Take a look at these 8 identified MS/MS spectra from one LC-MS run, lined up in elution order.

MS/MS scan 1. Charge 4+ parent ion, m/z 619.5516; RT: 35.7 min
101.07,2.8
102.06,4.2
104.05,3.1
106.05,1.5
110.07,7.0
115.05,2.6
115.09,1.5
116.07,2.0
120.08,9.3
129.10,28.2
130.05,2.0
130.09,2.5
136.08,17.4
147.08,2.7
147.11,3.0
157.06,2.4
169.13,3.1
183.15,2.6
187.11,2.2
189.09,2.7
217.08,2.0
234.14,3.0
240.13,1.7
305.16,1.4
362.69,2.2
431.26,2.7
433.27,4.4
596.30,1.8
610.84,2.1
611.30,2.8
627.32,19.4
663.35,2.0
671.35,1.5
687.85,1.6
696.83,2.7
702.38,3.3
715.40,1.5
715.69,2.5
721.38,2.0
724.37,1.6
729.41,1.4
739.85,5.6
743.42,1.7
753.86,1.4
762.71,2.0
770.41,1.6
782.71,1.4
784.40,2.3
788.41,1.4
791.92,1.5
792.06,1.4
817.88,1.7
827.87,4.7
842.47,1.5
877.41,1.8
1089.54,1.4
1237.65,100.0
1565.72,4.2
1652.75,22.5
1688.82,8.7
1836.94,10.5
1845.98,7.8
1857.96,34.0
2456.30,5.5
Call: RSPATNPVSSSGGGMSDDDKIRLQ
Confidence: 0.90
Intensity explained: 18%; Taxon: Mus musculus
Fragment annotation:
m/z 1652.75: y16
m/z 627.32: b6
m/z 739.85: y14++
m/z 1565.72: y15
m/z 104.05: immonium M
m/z 101.07: immonium Q
m/z 147.08: y1
m/z 362.69: b7++
m/z 130.05: y1-NH3
m/z 817.88: y16-H2O++
m/z 724.37: b7
m/z 305.16: b6-H2O++
m/z 1089.54: y9

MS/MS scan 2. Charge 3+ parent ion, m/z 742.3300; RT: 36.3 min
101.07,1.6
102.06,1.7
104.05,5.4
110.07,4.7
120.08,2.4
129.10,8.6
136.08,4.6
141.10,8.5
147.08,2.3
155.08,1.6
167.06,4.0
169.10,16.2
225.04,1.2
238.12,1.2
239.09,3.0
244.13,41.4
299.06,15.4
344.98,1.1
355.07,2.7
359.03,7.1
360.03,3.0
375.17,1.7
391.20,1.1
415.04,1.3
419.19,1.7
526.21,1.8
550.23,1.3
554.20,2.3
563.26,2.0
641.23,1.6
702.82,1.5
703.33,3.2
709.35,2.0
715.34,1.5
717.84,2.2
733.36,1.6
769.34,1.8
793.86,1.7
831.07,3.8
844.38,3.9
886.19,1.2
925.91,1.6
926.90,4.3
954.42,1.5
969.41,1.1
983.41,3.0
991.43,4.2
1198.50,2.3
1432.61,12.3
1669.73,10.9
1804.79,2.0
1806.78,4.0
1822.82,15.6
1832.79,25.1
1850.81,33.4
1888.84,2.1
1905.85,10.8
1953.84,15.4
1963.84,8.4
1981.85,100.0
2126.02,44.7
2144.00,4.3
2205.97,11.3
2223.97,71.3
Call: (ac)-MENHSKQTEAPHPGTYMPAG
Confidence: 0.99
Intensity explained: 55%; Taxon: Mus musculus
Fragment annotation:
m/z 1981.85: b17
m/z 244.13: y3
m/z 1850.81: b16
m/z 1832.79: b16-H2O
m/z 169.10: internal-AP
m/z 1822.82: a16
m/z 1669.73: b15-H2O
m/z 1905.85: y18-NH3
m/z 141.10: internal-AP-CO
m/z 1963.84: b17-H2O
m/z 104.05: immonium M
m/z 110.07: immonium H
m/z 136.08: immonium Y
m/z 991.43: b17++
m/z 844.38: b15++
m/z 147.08: y2
m/z 554.20: b4
m/z 526.21: a4
m/z 793.86: b14++
m/z 102.06: immonium E
m/z 375.17: y4
m/z 419.19: internal-PGTY
m/z 641.23: b5
m/z 925.91: b16++
m/z 155.08: internal-PG
m/z 101.07: immonium Q
m/z 550.23: internal-PGTYM

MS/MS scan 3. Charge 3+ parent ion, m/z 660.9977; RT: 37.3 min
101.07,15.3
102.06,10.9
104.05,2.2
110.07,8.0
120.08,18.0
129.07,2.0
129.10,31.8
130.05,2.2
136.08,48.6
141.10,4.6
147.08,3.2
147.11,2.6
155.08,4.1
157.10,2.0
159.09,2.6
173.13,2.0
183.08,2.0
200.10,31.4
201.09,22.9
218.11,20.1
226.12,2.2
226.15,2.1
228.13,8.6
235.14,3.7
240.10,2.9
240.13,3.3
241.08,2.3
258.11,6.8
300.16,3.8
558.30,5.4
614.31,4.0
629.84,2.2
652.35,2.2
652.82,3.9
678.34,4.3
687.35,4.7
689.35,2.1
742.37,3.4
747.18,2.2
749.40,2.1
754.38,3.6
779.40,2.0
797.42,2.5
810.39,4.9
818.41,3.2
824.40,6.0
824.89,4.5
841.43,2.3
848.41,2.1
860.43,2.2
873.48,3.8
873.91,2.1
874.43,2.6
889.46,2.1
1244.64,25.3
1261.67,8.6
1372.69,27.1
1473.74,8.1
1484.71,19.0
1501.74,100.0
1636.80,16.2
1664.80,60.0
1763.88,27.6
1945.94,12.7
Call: KQARFLENQEQEYVQA
Confidence: 0.90
Intensity explained: 76%; Taxon: Mus musculus
Fragment annotation:
m/z 1501.74: b12
m/z 1664.80: b13
m/z 136.08: immonium Y
m/z 200.10: y2-H2O
m/z 1763.88: b14
m/z 1372.69: b11
m/z 1244.64: b10
m/z 201.09: y2-NH3
m/z 218.11: y2
m/z 1484.71: b12-NH3
m/z 120.08: b2-H2O++
m/z 1636.80: a13
m/z 101.07: immonium Q
m/z 102.06: immonium E
m/z 228.13: internal-VQ
m/z 1473.74: a12
m/z 258.11: internal-QE
m/z 824.40: b13-NH3++
m/z 558.30: b9++
m/z 678.34: b11-NH3++
m/z 614.31: b10-NH3++
m/z 873.48: b7
m/z 300.16: y3-NH3
m/z 742.37: b12-H2O++
m/z 240.13: b2-NH3
m/z 240.10: internal-QE-H2O

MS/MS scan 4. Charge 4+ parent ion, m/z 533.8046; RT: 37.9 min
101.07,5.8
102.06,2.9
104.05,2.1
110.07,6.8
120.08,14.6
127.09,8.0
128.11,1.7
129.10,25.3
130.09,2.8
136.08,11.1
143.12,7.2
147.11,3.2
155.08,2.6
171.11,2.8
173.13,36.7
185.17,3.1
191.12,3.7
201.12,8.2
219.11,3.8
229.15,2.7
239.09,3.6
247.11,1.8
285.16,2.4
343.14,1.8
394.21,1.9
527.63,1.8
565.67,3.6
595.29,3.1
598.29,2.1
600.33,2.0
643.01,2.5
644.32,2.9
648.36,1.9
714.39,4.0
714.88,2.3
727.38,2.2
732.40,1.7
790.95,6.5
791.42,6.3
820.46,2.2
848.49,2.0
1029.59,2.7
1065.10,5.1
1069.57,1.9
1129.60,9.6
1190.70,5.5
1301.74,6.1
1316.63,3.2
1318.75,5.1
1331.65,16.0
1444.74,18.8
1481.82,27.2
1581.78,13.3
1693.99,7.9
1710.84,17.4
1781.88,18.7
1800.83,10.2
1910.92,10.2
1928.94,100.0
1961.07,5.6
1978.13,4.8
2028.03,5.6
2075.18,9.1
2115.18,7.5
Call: GPNGLLVYQGKGKFAIRADK
Confidence: 0.90
Intensity explained: 31%; Taxon: Mus musculus
Fragment annotation:
m/z 1481.82: y13
m/z 129.10: y1-H2O
m/z 120.08: immonium F
m/z 136.08: immonium Y
m/z 2075.18: y19
m/z 127.09: a2
m/z 1693.99: y15
m/z 790.95: y14++
m/z 1301.74: y12-NH3
m/z 101.07: immonium Q
m/z 1961.07: y18-NH3
m/z 1190.70: y11
m/z 1318.75: y12
m/z 1978.13: y18
m/z 147.11: y1
m/z 130.09: y1-NH3
m/z 1029.59: y19-NH3++
m/z 155.08: b2
m/z 285.16: internal-NGL
m/z 820.46: y7
m/z 648.36: b13-NH3++
m/z 527.63: y14+++
m/z 732.40: y13-H2O++

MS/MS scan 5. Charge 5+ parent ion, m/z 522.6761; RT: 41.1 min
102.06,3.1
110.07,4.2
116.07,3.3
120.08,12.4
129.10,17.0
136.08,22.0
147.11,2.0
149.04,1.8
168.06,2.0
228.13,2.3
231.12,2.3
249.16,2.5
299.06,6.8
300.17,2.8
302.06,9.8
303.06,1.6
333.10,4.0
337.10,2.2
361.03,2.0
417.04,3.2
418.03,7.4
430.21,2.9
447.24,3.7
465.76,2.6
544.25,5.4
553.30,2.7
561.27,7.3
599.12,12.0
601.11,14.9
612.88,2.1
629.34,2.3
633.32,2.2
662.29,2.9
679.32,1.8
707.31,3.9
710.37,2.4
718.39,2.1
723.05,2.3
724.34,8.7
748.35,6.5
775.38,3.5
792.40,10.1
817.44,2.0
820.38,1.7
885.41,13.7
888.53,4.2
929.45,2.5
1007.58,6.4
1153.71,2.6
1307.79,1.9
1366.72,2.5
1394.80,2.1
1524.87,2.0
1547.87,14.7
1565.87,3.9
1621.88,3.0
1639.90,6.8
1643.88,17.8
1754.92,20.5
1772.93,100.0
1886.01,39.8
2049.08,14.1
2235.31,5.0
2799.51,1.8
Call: KGNFNYIEFTRILKHGAKDKDD
Confidence: 0.90
Intensity explained: 60%
Fragment annotation:
m/z 1772.93: y15
m/z 1886.01: y16
m/z 136.08: immonium Y
m/z 1754.92: y15-H2O
m/z 1643.88: y14
m/z 2049.08: y17
m/z 885.41: y8
m/z 120.08: immonium F
m/z 724.34: b6
m/z 561.27: b5
m/z 748.35: y7
m/z 544.25: b5-NH3
m/z 110.07: immonium H
m/z 707.31: b6-NH3
m/z 447.24: b4
m/z 102.06: immonium E
m/z 430.21: b4-NH3
m/z 300.17: b3
m/z 629.34: y16+++

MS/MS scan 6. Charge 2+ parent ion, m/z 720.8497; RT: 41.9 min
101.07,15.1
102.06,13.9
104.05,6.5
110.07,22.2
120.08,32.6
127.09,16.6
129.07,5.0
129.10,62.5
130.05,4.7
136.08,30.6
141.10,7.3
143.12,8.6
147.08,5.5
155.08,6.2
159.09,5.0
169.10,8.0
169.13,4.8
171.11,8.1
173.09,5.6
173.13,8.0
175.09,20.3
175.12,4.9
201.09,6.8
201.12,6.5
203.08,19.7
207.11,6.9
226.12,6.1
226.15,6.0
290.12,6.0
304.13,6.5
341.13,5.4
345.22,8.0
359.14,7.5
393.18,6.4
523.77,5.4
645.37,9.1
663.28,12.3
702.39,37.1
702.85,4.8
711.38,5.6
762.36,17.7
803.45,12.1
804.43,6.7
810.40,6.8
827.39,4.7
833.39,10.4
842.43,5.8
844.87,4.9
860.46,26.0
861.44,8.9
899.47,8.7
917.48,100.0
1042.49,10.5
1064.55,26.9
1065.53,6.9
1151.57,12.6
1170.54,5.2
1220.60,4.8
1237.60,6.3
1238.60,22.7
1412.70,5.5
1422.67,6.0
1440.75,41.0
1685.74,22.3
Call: AMSSFGGTGGGSVRIG
Confidence: 0.99
Intensity explained: 43%; Taxon: Mus musculus
Fragment annotation:
m/z 917.48: y11
m/z 702.39: y8
m/z 120.08: immonium F
m/z 1064.55: y12
m/z 860.46: y10
m/z 1238.60: y14
m/z 175.09: a2
m/z 203.08: b2
m/z 1151.57: y13
m/z 645.37: y7
m/z 899.47: y11-H2O
m/z 171.11: y2-H2O
m/z 345.22: y3
m/z 359.14: b4-H2O
m/z 104.05: immonium M
m/z 290.12: b3
m/z 523.77: y12-H2O++
m/z 1220.60: y14-H2O

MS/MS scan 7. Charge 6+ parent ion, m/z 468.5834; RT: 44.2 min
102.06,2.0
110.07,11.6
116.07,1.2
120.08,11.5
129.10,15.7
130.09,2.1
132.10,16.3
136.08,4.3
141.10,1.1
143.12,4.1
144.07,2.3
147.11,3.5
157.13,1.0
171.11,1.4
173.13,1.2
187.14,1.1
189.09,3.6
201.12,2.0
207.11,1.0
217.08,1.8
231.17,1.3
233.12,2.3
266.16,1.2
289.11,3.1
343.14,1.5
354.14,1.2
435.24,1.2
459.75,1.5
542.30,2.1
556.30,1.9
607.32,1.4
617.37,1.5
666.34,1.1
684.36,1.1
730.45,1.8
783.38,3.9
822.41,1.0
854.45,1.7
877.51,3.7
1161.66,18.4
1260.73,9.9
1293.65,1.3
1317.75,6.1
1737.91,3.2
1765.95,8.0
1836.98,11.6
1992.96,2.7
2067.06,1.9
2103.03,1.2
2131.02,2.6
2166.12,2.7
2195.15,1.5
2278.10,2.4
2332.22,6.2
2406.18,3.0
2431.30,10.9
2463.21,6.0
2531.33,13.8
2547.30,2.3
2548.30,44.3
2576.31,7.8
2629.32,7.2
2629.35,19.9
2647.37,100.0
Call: DTHKSEIAHRFKDLGEEHFKGLVL
Confidence: 0.90
Intensity explained: 29%; Taxon: Bos taurus
Fragment annotation:
m/z 2548.30: a22
m/z 132.10: y1
m/z 110.07: immonium H
m/z 120.08: immonium F
m/z 2576.31: b22
m/z 2463.21: b21
m/z 783.38: b13++
m/z 189.09: a2
m/z 2406.18: b20
m/z 2131.02: b18
m/z 2278.10: b19
m/z 102.06: immonium E
m/z 556.30: y10-NH3++
m/z 217.08: b2
m/z 231.17: y2
m/z 354.14: b3
m/z 2103.03: a18

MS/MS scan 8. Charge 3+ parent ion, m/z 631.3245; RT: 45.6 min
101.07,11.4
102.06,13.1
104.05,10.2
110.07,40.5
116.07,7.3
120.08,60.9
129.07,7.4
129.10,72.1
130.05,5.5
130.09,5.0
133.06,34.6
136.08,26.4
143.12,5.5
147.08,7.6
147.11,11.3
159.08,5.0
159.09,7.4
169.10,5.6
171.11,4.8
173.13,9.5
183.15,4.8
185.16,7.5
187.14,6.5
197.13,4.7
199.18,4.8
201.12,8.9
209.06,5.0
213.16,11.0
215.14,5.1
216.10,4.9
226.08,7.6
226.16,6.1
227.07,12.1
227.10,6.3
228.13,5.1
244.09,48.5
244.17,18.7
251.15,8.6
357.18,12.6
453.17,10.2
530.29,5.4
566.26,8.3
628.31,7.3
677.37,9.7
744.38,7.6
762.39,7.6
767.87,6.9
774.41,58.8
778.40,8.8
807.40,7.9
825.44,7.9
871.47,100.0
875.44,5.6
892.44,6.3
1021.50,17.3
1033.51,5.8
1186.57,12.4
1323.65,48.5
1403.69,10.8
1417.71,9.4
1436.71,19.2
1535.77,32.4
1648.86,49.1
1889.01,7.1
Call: DQLVIHGEEPPFTNAPK
Confidence: 0.99
Intensity explained: 64%; Taxon: Mus musculus
Fragment annotation:
m/z 871.47: y8
m/z 129.10: y1-H2O
m/z 120.08: immonium F
m/z 774.41: y7
m/z 1648.86: y15
m/z 244.09: b2
m/z 110.07: immonium H
m/z 1436.71: y13
m/z 244.17: y2
m/z 1021.50: b9
m/z 102.06: immonium E
m/z 357.18: b3
m/z 1186.57: y11
m/z 227.07: b2-NH3
m/z 101.07: immonium Q
m/z 147.11: y1
m/z 213.16: internal-LV
m/z 453.17: internal-HGEE
m/z 251.15: internal-IH
m/z 226.08: b2-H2O
m/z 185.16: internal-LV-CO
m/z 628.31: internal-PPFTNA
m/z 892.44: b8
m/z 227.10: internal-EP
m/z 226.16: y2-H2O
m/z 169.10: internal-AP
m/z 530.29: y5
m/z 130.09: y1-NH3
m/z 216.10: a2

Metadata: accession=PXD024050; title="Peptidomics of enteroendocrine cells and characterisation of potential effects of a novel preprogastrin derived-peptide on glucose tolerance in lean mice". Sample from Mus musculus. A protease was not used on the sample before the peptides were measured. The experiment used Q Exactive as its mass spectrometer.